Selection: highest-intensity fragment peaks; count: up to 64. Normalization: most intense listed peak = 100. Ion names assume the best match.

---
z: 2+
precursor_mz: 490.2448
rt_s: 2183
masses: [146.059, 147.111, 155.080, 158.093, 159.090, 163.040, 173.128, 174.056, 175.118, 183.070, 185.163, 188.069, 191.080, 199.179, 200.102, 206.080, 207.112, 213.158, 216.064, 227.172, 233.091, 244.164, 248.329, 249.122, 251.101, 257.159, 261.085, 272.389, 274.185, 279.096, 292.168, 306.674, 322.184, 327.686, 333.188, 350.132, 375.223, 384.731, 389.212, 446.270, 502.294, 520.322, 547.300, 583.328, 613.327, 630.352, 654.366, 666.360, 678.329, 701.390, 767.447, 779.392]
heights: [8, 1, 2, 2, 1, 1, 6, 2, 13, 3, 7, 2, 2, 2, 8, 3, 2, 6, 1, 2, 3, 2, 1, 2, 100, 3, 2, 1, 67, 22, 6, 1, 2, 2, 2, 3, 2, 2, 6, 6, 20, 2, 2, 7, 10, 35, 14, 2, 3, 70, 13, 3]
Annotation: {"158.093": "y1-NH3", "175.118": "y1", "200.102": "int(AQ)", "251.101": "a2", "257.159": "y2-NH3", "261.085": "b2-H2O", "274.185": "y2", "279.096": "b2", "306.674": "y5-H2O++", "350.132": "b3", "389.212": "y3", "502.294": "y4", "613.327": "y5-NH3", "630.352": "y5", "701.390": "y6"}
Peptide call: DYAQIDVR
Posterior probability: 0.99
Modified residues: none
Molecular formula: C42H66N12O15
Calculated monoisotopic mass: 978.4771 Da
Precursor error: -2.1 ppm
Matched intensity: 74%
Bonds covered: 6 of 7
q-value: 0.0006
Order taken from the database: D1-Y2

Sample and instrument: The sample analysed here came from Arabidopsis thaliana. Peptides were produced with trypsin as the protease.